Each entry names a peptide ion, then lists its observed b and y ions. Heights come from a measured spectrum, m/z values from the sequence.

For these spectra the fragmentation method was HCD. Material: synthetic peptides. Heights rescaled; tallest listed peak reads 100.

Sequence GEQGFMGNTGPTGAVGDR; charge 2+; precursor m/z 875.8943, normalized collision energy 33
- 1101.528 (100) "y12"
- 829.416 (75) "y9"
- 1232.569 (64) "y13"
- 347.167 (58) "y3"
- 930.464 (45) "y10"
- 772.395 (43) "y8"
- 175.119 (40) "y1"
- 187.071 (27) "b2"
- 446.236 (26) "y4"
- 1044.507 (26) "y11"
- 574.294 (23) "y6"
- 372.151 (19) "b4"
- 1436.659 (19) "y15"
- 315.130 (13) "b3"
- 517.273 (13) "y5"
- 519.220 (13) "b5"
- 1379.637 (13) "y14"
- 290.146 (7) "y2"
- 675.342 (5) "y7"
- 650.260 (4) "b6"
- 922.372 (4) "b9"

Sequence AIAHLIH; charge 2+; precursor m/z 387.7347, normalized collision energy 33
- 156.077 (100) "y1"
- 260.156 (19) "y4^2+"
- 269.161 (17) "y2"
- 185.128 (13) "b2"
- 295.674 (12) "y5^2+"
- 382.245 (12) "y3"
- 590.341 (11) "y5"
- 393.224 (6) "b4"
- 519.304 (6) "y4"
- 352.216 (5) "y6^2+"
- 506.309 (5) "b5"

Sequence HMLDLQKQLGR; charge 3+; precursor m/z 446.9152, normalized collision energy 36
- 497.218 (100) "b4"
- 473.283 (92) "y4"
- 269.107 (82) "b2"
- 601.378 (78) "y5"
- 345.224 (60) "y3"
- 175.119 (37) "y1"
- 232.140 (36) "y2"
- 610.302 (18) "b5"
- 729.437 (18) "y6"
- 382.191 (16) "b3"
- 957.548 (11) "y8"
- 301.193 (4) "y5^2+"
- 479.277 (4) "y8^2+"
- 738.360 (4) "b6"
- 842.521 (4) "y7"
- 421.764 (3) "y7^2+"

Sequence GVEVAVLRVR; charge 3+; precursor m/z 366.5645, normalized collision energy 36
- 471.298 (100) "y8^2+"
- 406.777 (96) "y7^2+"
- 175.119 (93) "y1"
- 357.243 (86) "y6^2+"
- 462.287 (49) "b9^2+"
- 713.478 (49) "y6"
- 157.097 (40) "b2"
- 274.187 (30) "y2"
- 543.373 (27) "y4"
- 321.724 (25) "y5^2+"
- 642.441 (22) "y5"
- 272.190 (19) "y4^2+"
- 668.398 (16) "b7"
- 430.288 (11) "y3"
- 286.140 (3) "b3"

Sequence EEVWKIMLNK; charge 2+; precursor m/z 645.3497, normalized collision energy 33
- 259.092 (100) "b2"
- 746.459 (53) "y6"
- 932.539 (52) "y7"
- 618.364 (49) "y5"
- 261.156 (47) "y2"
- 505.280 (39) "y4"
- 358.161 (27) "b3"
- 147.113 (26) "y1"
- 374.240 (25) "y3"
- 516.307 (18) "y8^2+"
- 1031.607 (17) "y8"
- 466.773 (16) "y7^2+"
- 785.419 (13) "b6"
- 916.460 (10) "b7"
- 544.240 (9) "b4"
- 580.828 (8) "y9^2+"
- 1029.544 (4) "b8"
- 373.733 (3) "y6^2+"
- 1143.587 (2) "b9"